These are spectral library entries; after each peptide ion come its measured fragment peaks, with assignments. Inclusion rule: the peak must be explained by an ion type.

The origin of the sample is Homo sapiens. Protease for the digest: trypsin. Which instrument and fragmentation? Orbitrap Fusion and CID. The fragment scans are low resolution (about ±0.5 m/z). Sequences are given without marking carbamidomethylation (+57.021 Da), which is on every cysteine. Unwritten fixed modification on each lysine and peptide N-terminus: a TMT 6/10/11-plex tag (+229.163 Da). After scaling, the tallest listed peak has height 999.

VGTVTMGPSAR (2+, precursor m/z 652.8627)
mz 329.2 intens 244 (b1) / mz 487.3 intens 279 (y5 or b3) / mz 586.4 intens 272 (b4) / mz 618.5 intens 228 (y6) / mz 643.7 intens 793 (p-H2O(2+)) /
mz 687.5 intens 280 (b5) / mz 719.4 intens 284 (y7) / mz 818.5 intens 612 (y8) / mz 819.5 intens 273 (y8 isotope) / mz 875.6 intens 500 (b7) /
mz 876.5 intens 249 (b7 isotope) / mz 976.6 intens 999 (y10) / mz 977.5 intens 473 (y10 isotope)
Match confidence: 99%

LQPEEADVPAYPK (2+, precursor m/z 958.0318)
mz 343.4 intens 132 (b1) / mz 471.4 intens 291 (b2) / mz 473.4 intens 703 (y2) / mz 474.3 intens 163 (y2 isotope) / mz 636.5 intens 144 (y3) /
mz 697.4 intens 111 (b4) / mz 707.6 intens 100 (y4) / mz 804.5 intens 557 (y5) / mz 826.5 intens 127 (b5) / mz 885.7 intens 82 (y6-H2O) /
mz 903.6 intens 576 (y6) / mz 904.5 intens 421 (y6 isotope) / mz 1012.5 intens 999 (b7) / mz 1013.5 intens 626 (b7 isotope) / mz 1089.7 intens 86 (y8) /
mz 1111.6 intens 534 (b8) / mz 1279.7 intens 146 (b10) / mz 1442.8 intens 232 (b11) / mz 1444.7 intens 422 (y11) / mz 1445.9 intens 374 (y11 isotope)
Match confidence: 99%

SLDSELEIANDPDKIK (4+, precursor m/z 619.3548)
mz 376.3 intens 258 (y1) / mz 489.4 intens 103 (y2) / mz 491.5 intens 193 (y9(3+)) / mz 502.4 intens 379 (b7(2+)) / mz 530.0 intens 721 (y5(2+)) /
mz 534.6 intens 94 (y10(3+)) / mz 558.7 intens 560 (b8(2+)) / mz 587.4 intens 313 (y6(2+)) / mz 594.4 intens 936 (b9(2+)) / mz 644.5 intens 999 (y7(2+) or y13(3+)) /
mz 680.0 intens 903 (y8(2+)) / mz 709.0 intens 233 (b11(2+)) / mz 736.6 intens 285 (y9(2+)) / mz 761.4 intens 228 (b5) / mz 801.0 intens 171 (y10(2+)) /
mz 874.5 intens 92 (b6) / mz 1003.6 intens 359 (b7) / mz 1004.6 intens 128 (b7 isotope)
Match confidence: 99%